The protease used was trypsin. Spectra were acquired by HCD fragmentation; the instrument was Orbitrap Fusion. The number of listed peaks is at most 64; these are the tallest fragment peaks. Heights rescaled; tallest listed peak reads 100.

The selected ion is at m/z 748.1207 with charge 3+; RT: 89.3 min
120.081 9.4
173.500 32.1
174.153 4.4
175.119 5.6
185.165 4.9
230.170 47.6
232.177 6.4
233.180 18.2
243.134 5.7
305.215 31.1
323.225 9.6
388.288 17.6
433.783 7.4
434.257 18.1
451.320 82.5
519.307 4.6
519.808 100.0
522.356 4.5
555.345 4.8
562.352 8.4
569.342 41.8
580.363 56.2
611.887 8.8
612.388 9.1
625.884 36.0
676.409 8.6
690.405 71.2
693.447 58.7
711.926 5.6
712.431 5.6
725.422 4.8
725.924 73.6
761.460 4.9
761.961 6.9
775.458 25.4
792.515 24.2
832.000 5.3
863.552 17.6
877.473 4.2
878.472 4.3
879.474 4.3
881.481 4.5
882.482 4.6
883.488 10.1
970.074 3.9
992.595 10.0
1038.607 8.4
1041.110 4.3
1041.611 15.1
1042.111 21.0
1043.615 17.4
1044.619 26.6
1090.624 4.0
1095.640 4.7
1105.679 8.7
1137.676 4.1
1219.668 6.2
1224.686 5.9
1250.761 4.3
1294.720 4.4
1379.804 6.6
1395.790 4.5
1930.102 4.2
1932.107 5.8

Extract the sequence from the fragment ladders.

Given a precursor m/z of 748.1207 and a charge of 3+, the neutral mass equals 2241.340 Da.

y series | from C-terminus | start H2O + H+ (19.018):
y1 451.320: +432.302 = K(+304.21)
y2 580.363: +129.043 = E
y3 693.447: +113.084 = L/I
y4 792.515: +99.068 = V
y5 863.552: +71.037 = A
y6 992.595: +129.043 = E
y7 1105.679: +113.084 = L/I
Subtracting the last y ion from MH+: 1136.67 = an unresolved gap

We read the b series from the N-terminus, starting from a proton (1.007):
b1 434.257: +433.250 = E with the terminal +304.21
b? 1038.607: +604.350 = an unresolved gap
b? 1137.676: +99.069 = V
b? 1250.761: +113.085 = L/I
b? 1379.804: +129.043 = E

Reading, N- to C-terminus: [+304.2071]-E[604.350 Da]VLEAVLEK[+304.2071] (unresolved stretches are given as masses). I and L are not distinguished.

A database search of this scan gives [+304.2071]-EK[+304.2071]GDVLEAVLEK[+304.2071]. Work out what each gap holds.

604.350 Da is K[+304.2071]GD, whose residues add up to 604.351.
Peptide mass: 2241.340 Da (calculated).

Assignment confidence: 0.99
Peak identities: {"y1": 451.32, "y2": 580.36, "y3": 693.45, "y4": 792.52, "y5": 863.55, "y6": 992.60, "y7": 1105.68, "b1": 434.26, "b2^2+": 433.78, "b4": 1038.61, "b4^2+": 519.81, "b5": 1137.68, "b5^2+": 569.34, "b6": 1250.76, "b6^2+": 625.88, "b7": 1379.80, "b7^2+": 690.41, "b8^2+": 725.92, "b9^2+": 775.46, "b10^2+": 832.00, "y2-H2O": 562.35, "internal LE": 243.13, "tag ion": 305.22}